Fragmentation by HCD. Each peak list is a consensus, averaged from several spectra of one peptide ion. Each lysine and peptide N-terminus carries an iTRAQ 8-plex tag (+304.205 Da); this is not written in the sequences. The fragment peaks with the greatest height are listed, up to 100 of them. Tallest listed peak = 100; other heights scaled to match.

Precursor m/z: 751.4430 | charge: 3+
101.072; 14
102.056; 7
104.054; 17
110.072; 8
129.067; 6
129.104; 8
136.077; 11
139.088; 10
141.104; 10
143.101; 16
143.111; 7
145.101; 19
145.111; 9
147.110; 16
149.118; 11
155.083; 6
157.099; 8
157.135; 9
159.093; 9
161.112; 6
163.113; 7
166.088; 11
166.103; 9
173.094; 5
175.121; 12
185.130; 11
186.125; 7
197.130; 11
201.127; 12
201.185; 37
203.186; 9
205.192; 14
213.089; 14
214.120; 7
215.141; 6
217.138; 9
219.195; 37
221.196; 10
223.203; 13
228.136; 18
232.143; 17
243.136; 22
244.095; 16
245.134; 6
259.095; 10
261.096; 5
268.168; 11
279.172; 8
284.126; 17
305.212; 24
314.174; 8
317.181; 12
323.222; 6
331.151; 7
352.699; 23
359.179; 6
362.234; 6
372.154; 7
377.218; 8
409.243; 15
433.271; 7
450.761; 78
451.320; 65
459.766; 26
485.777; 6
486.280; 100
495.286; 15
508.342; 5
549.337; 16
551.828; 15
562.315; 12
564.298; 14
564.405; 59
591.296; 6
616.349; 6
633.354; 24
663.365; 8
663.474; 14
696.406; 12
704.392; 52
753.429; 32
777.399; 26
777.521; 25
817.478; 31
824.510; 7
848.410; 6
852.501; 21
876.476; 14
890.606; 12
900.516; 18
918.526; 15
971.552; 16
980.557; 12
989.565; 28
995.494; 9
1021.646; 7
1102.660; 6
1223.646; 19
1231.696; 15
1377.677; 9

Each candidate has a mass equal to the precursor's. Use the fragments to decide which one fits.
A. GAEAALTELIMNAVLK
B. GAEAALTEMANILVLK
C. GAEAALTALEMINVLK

(C)
b and y ions with a match: 10 for A, 10 for B and 16 for C.

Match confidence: 99%
Labelled peaks: 451.320 is y1, 564.405 is y2, 663.474 is y3, 777.521 is y4, 890.606 is y5, 1021.646 is y6, 362.234 is b1, 433.271 is b2, 562.315 is b3, 633.354 is b4, 704.392 is b5, 817.478 is b6, 918.526 is b7, 989.565 is b8, 1102.660 is b9, 1231.696 is b10, 900.516 is b7-H2O, 971.552 is b8-H2O, 314.174 is internal-ALE, 359.179 is internal-MIN, 102.056 is imm E, 104.054 is imm M, 305.212 is whole tag